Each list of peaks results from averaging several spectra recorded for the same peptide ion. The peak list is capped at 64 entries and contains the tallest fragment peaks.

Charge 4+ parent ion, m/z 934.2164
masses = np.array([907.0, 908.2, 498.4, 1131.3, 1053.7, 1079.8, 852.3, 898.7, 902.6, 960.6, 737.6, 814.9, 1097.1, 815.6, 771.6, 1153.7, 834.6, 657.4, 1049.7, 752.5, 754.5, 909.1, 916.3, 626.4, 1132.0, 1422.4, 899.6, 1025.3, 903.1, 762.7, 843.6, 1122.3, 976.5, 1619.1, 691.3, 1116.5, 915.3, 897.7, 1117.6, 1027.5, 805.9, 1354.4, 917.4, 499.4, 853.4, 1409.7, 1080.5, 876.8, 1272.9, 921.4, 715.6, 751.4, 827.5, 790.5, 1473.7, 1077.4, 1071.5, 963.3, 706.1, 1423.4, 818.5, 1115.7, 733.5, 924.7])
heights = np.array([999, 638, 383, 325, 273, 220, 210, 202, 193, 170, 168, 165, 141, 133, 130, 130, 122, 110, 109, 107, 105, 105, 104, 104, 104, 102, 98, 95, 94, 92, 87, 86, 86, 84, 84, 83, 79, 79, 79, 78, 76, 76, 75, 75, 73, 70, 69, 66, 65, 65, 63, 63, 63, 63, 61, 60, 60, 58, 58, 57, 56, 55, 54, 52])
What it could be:
1. TVHGAVSVTPPAPTLLSGEPWYPWYSWQQPPER (confidence 90%)
Formula: C176H249N43O48
Calculated mass: 3732.8365 Da
Fragment annotation: 498.4 y4 | 499.4 y4 M+1 | 626.4 y5 | 733.5 b8-H2O | 751.4 b8 | 754.5 y6 | 762.7 b16-H2O++ | 771.6 b16++ | 814.9 b17++ | 834.6 b9-H2O or b18-H2O++ | 843.6 b18++ | 852.3 b9 | 853.4 b9 M+1 | 960.6 y14++ | 1025.3 y15++ | 1027.5 y8 | 1049.7 b21++ | 1053.7 y16++ | 1097.1 y17++ | 1122.3 b22-H2O++ | 1131.3 b22++ | 1153.7 y18++ | 1272.9 b24++ | 1354.4 b25++ | 1473.7 y11 | 1619.1 b29++

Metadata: The analysed material came from Rattus norvegicus. The method of fragmentation was CID. Fragment m/z values are accurate only to about 0.5.